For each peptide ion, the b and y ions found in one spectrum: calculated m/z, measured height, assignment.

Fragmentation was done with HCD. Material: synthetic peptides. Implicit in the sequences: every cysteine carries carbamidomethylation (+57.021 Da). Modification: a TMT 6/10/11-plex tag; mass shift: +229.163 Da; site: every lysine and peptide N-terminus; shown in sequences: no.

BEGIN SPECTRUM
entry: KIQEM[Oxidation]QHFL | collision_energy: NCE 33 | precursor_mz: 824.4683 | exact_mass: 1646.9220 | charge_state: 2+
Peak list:
279.170,"8" [y2]
416.229,"41" [y3]
479.310,"10" [b4²⁺]
544.288,"3" [y4]
552.828,"9" [b5²⁺]
587.428,"20" [b1]
616.857,"40" [b6²⁺]
685.387,"100" [b7²⁺]
691.323,"3" [y5]
700.512,"9" [b2]
758.921,"43" [b8²⁺]
820.366,"1" [y6]
828.571,"12" [b3]
957.613,"20" [b4]
1061.508,"2" [y8]
1104.649,"7" [b5]
1232.707,"10" [b6]
END SPECTRUM

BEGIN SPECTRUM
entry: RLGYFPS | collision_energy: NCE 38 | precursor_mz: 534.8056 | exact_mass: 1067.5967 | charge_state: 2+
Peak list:
203.103,"100" [y2]
350.171,"6" [y3]
360.224,"17" [b4²⁺]
386.271,"4" [b1]
433.758,"29" [b5²⁺]
482.284,"15" [b6²⁺]
556.377,"4" [b3]
719.440,"18" [b4]
866.509,"19" [b5]
END SPECTRUM

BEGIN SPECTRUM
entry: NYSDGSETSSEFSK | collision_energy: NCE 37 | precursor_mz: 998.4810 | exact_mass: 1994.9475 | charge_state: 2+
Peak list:
344.213,"69" [b1]
376.276,"48" [y1]
463.308,"41" [y2]
507.276,"27" [b2]
594.308,"22" [b3]
610.376,"36" [y3]
709.335,"100" [b4]
739.419,"17" [y4]
766.357,"12" [b5]
826.451,"18" [y5]
853.389,"14" [b6]
913.483,"20" [y6]
982.432,"23" [b7]
1014.531,"23" [y7]
1083.479,"9" [b8]
1143.573,"9" [y8]
1170.511,"8" [b9]
1230.605,"8" [y9]
1257.543,"8" [b10]
1287.627,"44" [y10]
1386.586,"14" [b11]
1402.654,"10" [y11]
1489.686,"13" [y12]
1533.654,"5" [b12]
1620.686,"3" [b13]
1652.749,"6" [y13]
END SPECTRUM

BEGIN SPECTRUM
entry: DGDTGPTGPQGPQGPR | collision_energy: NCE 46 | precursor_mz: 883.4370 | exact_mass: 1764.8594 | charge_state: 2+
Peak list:
175.119,"14" [y1]
272.172,"12" [y2]
329.193,"15" [y3]
345.197,"42" [b1]
402.219,"12" [b2]
457.252,"2" [y4]
517.246,"100" [b3]
554.305,"15" [y5]
611.326,"19" [y6]
618.293,"21" [b4]
675.315,"41" [b5]
739.385,"2" [y7]
772.367,"6" [b6]
836.437,"10" [y8]
873.415,"11" [b7]
893.459,"14" [y9]
930.437,"16" [b8]
994.506,"4" [y10]
1027.489,"1" [b9]
1091.559,"6" [y11]
1148.581,"9" [y12]
1155.548,"2" [b10]
1212.569,"1" [b11]
1249.628,"16" [y13]
1421.677,"7" [y15]
END SPECTRUM

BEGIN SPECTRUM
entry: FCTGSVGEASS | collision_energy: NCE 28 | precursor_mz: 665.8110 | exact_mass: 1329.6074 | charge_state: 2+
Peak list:
193.082,"40" [y2]
264.119,"12" [y3]
377.239,"12" [b1]
537.269,"8" [b2]
695.338,"22" [b4]
782.370,"56" [b5]
881.439,"100" [b6]
938.460,"45" [b7]
1067.503,"74" [b8]
1138.540,"51" [b9]
END SPECTRUM

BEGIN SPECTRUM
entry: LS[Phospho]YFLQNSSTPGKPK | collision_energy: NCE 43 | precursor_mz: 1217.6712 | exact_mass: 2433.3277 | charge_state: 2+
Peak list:
343.254,"27" [b1]
376.276,"15" [y1]
473.328,"100" [y2]
510.253,"4" [b2]
830.586,"8" [y3]
887.608,"5" [y4]
984.661,"51" [y5]
1172.740,"4" [y7]
END SPECTRUM

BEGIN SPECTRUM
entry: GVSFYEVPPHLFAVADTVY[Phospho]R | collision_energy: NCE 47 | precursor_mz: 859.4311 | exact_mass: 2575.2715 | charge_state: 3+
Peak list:
175.119,"32" [y1]
287.192,"24" [b1]
386.260,"28" [b2]
418.149,"9" [y2]
473.292,"56" [b3]
517.217,"4" [y3]
618.265,"42" [y4]
620.361,"96" [b4]
733.292,"4" [y5]
783.424,"55" [b5]
804.329,"9" [y6]
903.397,"8" [y7]
912.466,"100" [b6]
974.434,"9" [y8]
1011.535,"19" [b7]
1121.503,"11" [y9]
1234.587,"4" [y10]
END SPECTRUM

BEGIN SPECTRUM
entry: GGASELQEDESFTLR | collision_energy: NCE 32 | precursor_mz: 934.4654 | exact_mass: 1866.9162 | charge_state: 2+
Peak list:
175.119,"65" [y1]
287.192,"22" [b1]
288.203,"13" [y2]
344.213,"17" [b2]
389.251,"9" [y3]
415.250,"30" [b3]
502.282,"22" [b4]
536.319,"9" [y4]
623.351,"48" [y5]
631.325,"74" [b5]
744.409,"43" [b6]
752.394,"100" [y6]
867.421,"26" [y7]
872.468,"39" [b7]
996.463,"13" [y8]
1001.510,"22" [b8]
1116.537,"61" [b9]
1124.522,"13" [y9]
1237.606,"22" [y10]
1245.580,"22" [b10]
1332.612,"9" [b11]
1366.649,"4" [y11]
1453.681,"13" [y12]
1479.680,"4" [b12]
1580.728,"4" [b13]
1581.739,"9" [y14]
1693.812,"9" [b14]
END SPECTRUM

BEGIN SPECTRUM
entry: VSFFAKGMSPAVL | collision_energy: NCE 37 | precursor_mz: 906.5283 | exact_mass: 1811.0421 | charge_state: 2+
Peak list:
231.170,"23" [y2]
329.239,"68" [b1]
399.260,"12" [y4]
416.271,"38" [b2]
569.855,"34" [b6²⁺]
598.366,"36" [b7²⁺]
663.886,"66" [b8²⁺]
698.897,"22" [y11²⁺]
707.402,"100" [b9²⁺]
710.407,"32" [b4]
755.928,"11" [b10²⁺]
781.445,"20" [b5]
791.447,"85" [b11²⁺]
840.981,"30" [b12²⁺]
1031.612,"7" [y8]
1102.649,"9" [y9]
1138.703,"5" [b6]
1195.724,"7" [b7]
1249.718,"5" [y10]
1326.764,"7" [b8]
1483.818,"6" [y12]
END SPECTRUM